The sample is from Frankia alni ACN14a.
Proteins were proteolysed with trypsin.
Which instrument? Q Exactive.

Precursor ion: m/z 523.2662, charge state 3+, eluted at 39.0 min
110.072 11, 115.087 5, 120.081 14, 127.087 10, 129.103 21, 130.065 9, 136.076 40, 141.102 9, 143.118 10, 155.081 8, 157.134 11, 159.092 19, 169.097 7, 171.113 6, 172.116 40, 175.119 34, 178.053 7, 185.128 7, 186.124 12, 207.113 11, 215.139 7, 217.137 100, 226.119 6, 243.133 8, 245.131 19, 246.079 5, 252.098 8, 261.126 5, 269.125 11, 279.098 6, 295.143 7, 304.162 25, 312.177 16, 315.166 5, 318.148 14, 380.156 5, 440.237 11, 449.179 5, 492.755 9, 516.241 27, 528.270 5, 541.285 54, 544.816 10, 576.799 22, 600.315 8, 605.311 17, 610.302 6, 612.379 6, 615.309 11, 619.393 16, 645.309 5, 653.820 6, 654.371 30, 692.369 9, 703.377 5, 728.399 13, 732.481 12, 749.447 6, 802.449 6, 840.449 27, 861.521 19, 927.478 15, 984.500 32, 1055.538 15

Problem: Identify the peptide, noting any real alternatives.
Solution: MLNGPAGSWITQHR
Reliability: 99%

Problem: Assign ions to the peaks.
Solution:
Imm-H 110.07
int. GP-CO 127.09
int. PA-CO 141.10
int. GP 155.08
Imm-W 159.09
int. PA 169.10
y1 175.12
int. IT 215.14
a2 217.14
int. GPA 226.12
b2 245.13
int. NGP 269.13
y2 312.18
y3 440.24
y8²⁺ 492.76
y9²⁺ 528.27
y4 541.29
y10²⁺ 576.80
y11²⁺ 605.31
y12-NH3²⁺ 653.82
y5 654.37
y6 840.45
y7 927.48
y8 984.50
y9 1055.54

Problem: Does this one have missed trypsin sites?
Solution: No.

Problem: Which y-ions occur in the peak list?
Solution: y1, y2, y3, y4, y5, y6, y7, y8, y9, y10 and y11.

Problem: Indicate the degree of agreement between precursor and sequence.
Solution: Referenced to the computed m/z of 523.2648, the error is +2.7 ppm.

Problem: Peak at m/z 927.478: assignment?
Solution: You are looking at y7 at m/z 927.478, which corresponds to the last 7 residues (SWITQHR), charge 1+.